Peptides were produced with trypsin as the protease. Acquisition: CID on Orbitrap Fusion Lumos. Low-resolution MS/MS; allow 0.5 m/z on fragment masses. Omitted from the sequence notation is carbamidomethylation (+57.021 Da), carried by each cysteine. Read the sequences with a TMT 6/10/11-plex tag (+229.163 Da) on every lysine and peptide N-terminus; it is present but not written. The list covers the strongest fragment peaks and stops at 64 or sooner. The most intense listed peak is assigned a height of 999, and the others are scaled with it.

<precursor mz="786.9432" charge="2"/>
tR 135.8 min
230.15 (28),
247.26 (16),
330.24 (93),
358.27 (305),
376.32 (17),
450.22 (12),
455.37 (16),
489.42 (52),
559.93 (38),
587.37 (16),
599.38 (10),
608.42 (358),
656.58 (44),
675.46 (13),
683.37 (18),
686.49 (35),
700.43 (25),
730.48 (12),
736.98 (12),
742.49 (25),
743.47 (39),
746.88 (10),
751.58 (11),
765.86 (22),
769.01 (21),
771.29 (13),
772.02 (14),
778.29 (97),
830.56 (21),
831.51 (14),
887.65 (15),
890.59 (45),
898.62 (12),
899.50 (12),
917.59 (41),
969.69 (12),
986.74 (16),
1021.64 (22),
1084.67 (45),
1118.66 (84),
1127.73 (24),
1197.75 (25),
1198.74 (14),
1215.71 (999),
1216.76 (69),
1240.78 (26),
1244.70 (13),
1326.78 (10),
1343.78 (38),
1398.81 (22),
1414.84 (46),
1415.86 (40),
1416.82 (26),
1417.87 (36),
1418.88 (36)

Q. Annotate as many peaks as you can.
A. 1215.71: y11, 608.42: y11²⁺, 358.27: b1, 778.29: parent-H2O²⁺, 330.24: a1, 1118.66: y10, 1216.76: y11 13C, 890.59: y8, 656.58: y6, 917.59: b6, 743.47: y7, 559.93: y10²⁺, 1240.78: b9, 1197.75: y11-H2O, 1127.73: b8, 1398.81: b11, 1021.64: y9, 830.56: b5, 455.37: b2

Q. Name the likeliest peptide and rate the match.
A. QPPMFSPLISAR, probability 99%

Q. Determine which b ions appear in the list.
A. b1, b2, b5, b6, b8, b9 and b11.

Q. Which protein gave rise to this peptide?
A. Intersectin-2 (ITSN2, Q9NZM3), residues 105 to 116.